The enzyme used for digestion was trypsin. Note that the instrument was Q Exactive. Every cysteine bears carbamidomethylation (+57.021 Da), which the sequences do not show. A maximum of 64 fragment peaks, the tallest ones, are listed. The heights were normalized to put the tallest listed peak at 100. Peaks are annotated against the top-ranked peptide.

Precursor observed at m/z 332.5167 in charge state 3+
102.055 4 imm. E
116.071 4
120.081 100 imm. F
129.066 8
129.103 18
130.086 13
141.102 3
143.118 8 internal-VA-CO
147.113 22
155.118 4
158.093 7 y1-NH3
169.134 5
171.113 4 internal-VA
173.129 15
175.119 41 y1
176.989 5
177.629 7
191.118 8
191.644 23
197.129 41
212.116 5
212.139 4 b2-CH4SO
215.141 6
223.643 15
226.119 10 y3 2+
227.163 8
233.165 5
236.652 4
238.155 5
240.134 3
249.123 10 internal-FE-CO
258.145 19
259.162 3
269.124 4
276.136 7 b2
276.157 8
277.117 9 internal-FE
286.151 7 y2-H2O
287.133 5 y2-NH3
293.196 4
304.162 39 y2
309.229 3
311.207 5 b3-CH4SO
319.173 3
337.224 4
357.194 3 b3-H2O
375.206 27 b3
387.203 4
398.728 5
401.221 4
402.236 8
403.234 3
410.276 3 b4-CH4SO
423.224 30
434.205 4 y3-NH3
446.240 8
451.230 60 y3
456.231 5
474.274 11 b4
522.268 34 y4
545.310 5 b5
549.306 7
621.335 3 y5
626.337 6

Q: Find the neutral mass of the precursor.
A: The neutral mass is 994.528 Da, from (m/z − 1.00728) × 3.

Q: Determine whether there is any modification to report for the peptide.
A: Yes, it bears oxidation on M1.

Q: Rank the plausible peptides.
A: M(ox)KVVAFER (secure)

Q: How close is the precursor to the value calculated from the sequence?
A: Taking 332.5163 as the calculated m/z, the error equals +1.3 ppm.